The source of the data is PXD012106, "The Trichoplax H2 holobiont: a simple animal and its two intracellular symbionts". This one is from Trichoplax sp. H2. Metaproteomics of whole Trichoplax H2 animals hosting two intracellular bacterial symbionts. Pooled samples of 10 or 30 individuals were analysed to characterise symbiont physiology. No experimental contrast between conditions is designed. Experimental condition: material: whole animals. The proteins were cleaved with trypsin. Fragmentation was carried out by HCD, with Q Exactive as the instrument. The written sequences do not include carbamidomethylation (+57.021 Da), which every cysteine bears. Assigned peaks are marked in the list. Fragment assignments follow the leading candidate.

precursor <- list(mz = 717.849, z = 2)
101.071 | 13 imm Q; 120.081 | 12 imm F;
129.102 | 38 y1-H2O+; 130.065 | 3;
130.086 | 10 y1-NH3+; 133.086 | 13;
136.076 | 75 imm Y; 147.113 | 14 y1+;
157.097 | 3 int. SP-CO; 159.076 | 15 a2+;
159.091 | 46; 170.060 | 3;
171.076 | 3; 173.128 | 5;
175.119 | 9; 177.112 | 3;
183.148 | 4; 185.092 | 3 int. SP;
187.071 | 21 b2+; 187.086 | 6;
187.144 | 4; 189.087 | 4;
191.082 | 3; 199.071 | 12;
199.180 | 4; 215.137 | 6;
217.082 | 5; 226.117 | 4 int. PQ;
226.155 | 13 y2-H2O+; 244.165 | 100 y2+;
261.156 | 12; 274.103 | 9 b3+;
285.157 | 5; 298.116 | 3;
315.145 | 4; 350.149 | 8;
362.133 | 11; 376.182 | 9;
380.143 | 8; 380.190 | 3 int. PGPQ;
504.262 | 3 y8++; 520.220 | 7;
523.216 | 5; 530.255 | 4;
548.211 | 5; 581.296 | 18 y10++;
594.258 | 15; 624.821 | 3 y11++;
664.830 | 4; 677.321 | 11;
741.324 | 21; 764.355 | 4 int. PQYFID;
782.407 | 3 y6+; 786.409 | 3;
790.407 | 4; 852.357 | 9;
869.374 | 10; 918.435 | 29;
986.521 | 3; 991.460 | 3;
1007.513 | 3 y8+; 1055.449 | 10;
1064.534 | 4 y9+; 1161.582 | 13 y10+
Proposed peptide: DASPGPQYFIDPK (confidence 99%)
Mods: none
Elemental formula: C66H95N15O21
Monoisotopic mass: 1433.6827 Da
Cleavages seen: 7 of 12
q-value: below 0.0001
Stretches of unproven order: D1-A2, P6-Q7, Y8-D11
Probably mixed in: ESYWQFAM[Oxidation]DGGK, charge 2, m/z 717.80; its peaks: 217.082 (b2+); 261.156 (y3+); 376.182 (y4+); 380.143 (b3+); 523.216 (y5+); 594.258 (y6+); 741.324 (y7+)